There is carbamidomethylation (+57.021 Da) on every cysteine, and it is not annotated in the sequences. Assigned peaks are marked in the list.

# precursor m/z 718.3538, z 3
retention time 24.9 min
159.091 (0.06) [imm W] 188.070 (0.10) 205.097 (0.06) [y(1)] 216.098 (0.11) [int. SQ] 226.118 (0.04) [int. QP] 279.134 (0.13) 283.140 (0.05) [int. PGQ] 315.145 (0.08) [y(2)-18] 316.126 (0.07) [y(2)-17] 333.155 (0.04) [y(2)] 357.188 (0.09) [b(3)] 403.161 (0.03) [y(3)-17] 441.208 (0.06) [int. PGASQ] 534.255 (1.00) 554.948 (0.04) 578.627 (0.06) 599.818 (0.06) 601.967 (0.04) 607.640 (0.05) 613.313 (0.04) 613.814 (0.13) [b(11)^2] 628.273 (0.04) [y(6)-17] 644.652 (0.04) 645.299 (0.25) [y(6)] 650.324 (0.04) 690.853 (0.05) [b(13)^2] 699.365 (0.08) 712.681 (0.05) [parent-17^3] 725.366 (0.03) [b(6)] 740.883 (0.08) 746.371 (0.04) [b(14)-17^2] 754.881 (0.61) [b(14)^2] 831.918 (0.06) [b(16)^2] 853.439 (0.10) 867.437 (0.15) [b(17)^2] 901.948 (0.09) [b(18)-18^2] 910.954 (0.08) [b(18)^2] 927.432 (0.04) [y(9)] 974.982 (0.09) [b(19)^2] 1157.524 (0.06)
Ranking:
#1 RAEPRDSKSQAPGQPGASQW (prob. 90%)
Mods: none | Formula: C90H141N31O31 | Mass error: -0.7 ppm | Cleavages seen: 9 of 19 | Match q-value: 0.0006 | Protein: DAZ-associated protein 1 (DAZAP1, Q96EP5) | Observed mass: 2152.040 Da | Termini: one end was not made by the enzyme

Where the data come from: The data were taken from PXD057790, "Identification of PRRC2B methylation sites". The sample derives from Homo sapiens. The sample: strain: HEK 293T; extract: chymotrypsin digest. Peptides were generated by digestion with chymotrypsin. Instrument used: Q Exactive. Fragmentation used: HCD.